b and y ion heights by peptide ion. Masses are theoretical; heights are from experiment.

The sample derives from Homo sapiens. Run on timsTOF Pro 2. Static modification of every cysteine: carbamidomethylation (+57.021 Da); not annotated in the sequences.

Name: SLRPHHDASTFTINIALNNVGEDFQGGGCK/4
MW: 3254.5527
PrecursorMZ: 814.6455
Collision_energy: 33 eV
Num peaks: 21
422.215 84 b7(2+)
478.208 18 y5
527.717 79 y10(2+)
577.251 82 y11(2+)
634.272 84 y12(2+)
675.831 54 b12(2+)
728.395 41 b6
732.373 38 b13(2+)
753.335 88 y7
789.395 100 b14(2+)
845.937 93 b15(2+)
881.455 84 b16(2+)
937.997 18 b17(2+)
995.019 84 b18(2+)
997.404 38 y9
1052.040 50 b19(2+)
1054.426 88 y10
1102.539 20 b10
1153.494 18 y11
1267.537 52 y12
1381.580 79 y13

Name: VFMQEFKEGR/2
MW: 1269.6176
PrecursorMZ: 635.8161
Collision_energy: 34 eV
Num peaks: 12
232.140 32 y2
247.144 17 b2
361.183 9 y3
378.185 20 b3
489.278 33 y4
506.243 8 b4
636.346 50 y5
765.389 74 y6
893.448 55 y7
910.449 9 b7
1024.488 100 y8
1171.556 9 y9

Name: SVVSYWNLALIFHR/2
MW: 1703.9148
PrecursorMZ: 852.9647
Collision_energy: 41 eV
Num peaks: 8
459.246 43 y3
572.330 83 y4
756.452 46 y6
869.536 19 y7
983.578 94 y8
1020.515 76 b9
1246.683 100 b11
1419.753 20 y11

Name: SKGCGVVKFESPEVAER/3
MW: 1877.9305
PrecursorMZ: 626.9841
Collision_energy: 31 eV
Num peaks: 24
350.685 55 y6(2+)
375.199 28 y3
394.201 26 y7(2+)
474.267 21 y4
482.258 100 b9(2+)
490.208 11 b5
546.779 39 b10(2+)
589.276 71 b6
590.295 49 b11(2+)
596.304 45 y10(2+)
603.310 25 y5
645.838 34 y11(2+)
688.345 9 b7
700.362 68 y6
723.883 53 y13(2+)
787.394 43 y7
788.395 61 b15(2+)
816.440 9 b8
832.409 90 y15(2+)
916.437 9 y8
1063.505 23 y9
1092.551 43 b10
1179.583 10 b11
1191.600 28 y10